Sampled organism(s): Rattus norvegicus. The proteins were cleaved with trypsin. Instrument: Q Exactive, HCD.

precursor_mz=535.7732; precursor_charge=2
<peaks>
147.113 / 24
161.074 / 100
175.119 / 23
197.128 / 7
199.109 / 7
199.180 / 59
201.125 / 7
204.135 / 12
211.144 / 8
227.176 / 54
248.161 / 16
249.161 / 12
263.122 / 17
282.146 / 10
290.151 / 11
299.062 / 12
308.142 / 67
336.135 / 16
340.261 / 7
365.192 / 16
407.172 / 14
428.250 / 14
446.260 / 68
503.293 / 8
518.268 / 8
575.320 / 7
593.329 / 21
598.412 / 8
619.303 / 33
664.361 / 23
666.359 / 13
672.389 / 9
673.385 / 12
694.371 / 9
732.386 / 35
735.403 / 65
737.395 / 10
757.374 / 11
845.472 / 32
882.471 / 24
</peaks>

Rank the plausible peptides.
[Carbamidomethyl]-MFAAFPTTK, 85%

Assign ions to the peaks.
y1 147.11, a1 161.07, int PT 199.11, y2 248.16, int FAA 290.15, a2 308.14, b2 336.14, b3 407.17, y4-18 428.25, y4 446.26, y5-18 575.32, y5 593.33, y6 664.36, y7 735.40, y8 882.47

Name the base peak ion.
Ion: a1. m/z: 161.074. Corresponds to the first residue (M), charge 1+, minus CO.

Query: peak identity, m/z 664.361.
The peak at m/z 664.361 is assigned to y6, which represents the last 6 residues (AFPTTK), charge 1+.